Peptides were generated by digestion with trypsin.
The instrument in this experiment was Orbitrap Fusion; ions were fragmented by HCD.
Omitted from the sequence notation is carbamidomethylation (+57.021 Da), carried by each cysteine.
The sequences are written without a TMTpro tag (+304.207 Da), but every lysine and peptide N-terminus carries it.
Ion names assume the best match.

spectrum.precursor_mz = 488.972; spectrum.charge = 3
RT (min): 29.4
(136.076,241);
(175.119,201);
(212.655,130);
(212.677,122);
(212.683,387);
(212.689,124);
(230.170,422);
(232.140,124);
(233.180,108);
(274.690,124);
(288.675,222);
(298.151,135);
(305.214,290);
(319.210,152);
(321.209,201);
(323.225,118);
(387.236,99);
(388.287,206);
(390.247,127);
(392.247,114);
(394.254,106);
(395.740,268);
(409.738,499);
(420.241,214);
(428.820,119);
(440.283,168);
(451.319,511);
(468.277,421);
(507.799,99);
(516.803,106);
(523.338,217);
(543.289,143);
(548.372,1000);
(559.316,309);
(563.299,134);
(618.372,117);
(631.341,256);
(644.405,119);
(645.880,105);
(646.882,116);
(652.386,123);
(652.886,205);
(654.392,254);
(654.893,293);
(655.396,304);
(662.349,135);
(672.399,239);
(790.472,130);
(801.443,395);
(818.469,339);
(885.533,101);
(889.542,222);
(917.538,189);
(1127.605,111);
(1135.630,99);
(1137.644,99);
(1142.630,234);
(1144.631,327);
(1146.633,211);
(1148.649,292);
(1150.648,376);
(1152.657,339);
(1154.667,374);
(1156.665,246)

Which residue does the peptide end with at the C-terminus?
That is lysine (K).

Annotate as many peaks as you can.
274.690	y2^2
288.675	b2^2
305.214	whole tag
392.247	a1
409.738	b4^2
420.241	b1
451.319	y1
507.799	b6^2
523.338	y6^2
548.372	y2
559.316	b2-17
672.399	b3-17
790.472	a4
801.443	b4-17
818.469	b4
889.542	a5
917.538	b5

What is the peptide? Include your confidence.
DRLEVPK (95%)

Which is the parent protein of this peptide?
Leiomodin-1 (Lmod1, A0A0G2K0D3), residues 489 to 495 (shared; other genes: 1).